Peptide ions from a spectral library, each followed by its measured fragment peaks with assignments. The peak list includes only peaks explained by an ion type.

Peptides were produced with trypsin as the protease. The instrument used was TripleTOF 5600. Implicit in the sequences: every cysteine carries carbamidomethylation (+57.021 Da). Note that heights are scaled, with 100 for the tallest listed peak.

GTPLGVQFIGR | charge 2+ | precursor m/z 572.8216
101.071 3 imm Q
120.080 8 imm F
159.078 3 b2
183.148 16 int(PL-CO)
211.144 12 int(PL)
232.139 7 y2
238.123 5 b3-H2O
256.131 3 b3
285.155 6 int(GVQ)
345.225 3 y3
367.233 5 int(PLGV)
408.221 3 b5-H2O
426.235 3 b5
432.224 4 int(GVQF)
492.293 13 y4
507.293 5 b6-H2O
563.825 8 parent-H2O^2
620.354 13 y5
719.411 12 y6
759.411 4 y7-NH3
776.445 59 y7
800.419 4 b8
889.519 17 y8
895.494 2 b9-H2O
913.498 4 b9
986.577 100 y9
Reliability: fairly high, 90%

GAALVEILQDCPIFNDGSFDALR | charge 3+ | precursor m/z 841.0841
175.118 17 y1
200.100 17 b3
215.140 11 int(EI-CO)
243.135 14 int(EI)
284.197 12 int(ALV)
285.194 20 a4
288.201 11 y2
313.186 39 b4
474.262 16 y4
541.293 33 b6
571.271 28 y10^2
621.343 17 y5
654.384 98 b7
676.340 26 y12^2
756.354 16 y13^2
765.390 100 y7
767.474 42 b8
835.083 14 parent-H2O^3
868.888 13 y15-H2O^2
877.888 30 y15^2
880.407 43 y8
895.522 21 b9
934.433 32 y16^2
977.444 14 y9-NH3
994.450 77 y9
1010.556 22 b10
1055.510 19 y18^2
1124.493 17 y10-NH3
1141.523 87 y10
1254.610 19 y11
1334.643 13 y12-NH3
1351.643 17 y12
1380.719 20 b13
1493.682 12 y13-H2O
1527.789 31 b14
1626.737 17 y14
Reliability: high, 99%